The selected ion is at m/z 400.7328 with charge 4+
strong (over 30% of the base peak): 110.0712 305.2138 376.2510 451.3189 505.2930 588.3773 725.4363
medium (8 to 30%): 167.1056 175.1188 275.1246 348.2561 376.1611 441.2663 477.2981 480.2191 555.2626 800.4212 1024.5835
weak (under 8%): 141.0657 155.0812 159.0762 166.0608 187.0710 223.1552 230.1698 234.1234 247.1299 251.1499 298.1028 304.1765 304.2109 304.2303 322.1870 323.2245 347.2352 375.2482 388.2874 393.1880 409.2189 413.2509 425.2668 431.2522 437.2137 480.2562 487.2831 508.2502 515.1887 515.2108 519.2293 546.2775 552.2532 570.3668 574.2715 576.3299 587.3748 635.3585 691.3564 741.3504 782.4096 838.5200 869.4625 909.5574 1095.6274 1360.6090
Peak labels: y1 = 451.32; y2 = 588.38; y3 = 725.44; y4 = 838.52; y5 = 909.56; y6 = 1024.58; y7 = 1095.63; b1 = 376.25; b2 = 505.29; b3 = 576.33; b4 = 691.36; y2-H2O = 570.37; b2-H2O = 487.28; a1 = 348.26; a2 = 477.30; int AD-CO = 159.08; int AD = 187.07; int LH-CO = 223.16; int HH-CO = 247.13; int LH = 251.15; int HH = 275.12; int ALH = 322.19; int DALH = 437.21; H immonium = 110.07; whole tag = 305.21
Sequence: (tmtpro)-AEADALHHK(tmtpro)
How sure: 99%
Share of listed intensity explained: 72%; Bonds covered: 8 of 8; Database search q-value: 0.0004; Species: Mus musculus; Measured neutral mass: 1598.902 Da; Order not fixed by the main ion series: none

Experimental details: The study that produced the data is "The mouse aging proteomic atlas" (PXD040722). The sample is from Mus musculus. Sample details: strain: C57BL/6J; genotype: wild type; mixed in run: ages 6, 15, 24 and 30 months. Enzyme used for proteolysis: trypsin. MS/MS acquired on Orbitrap Fusion Lumos.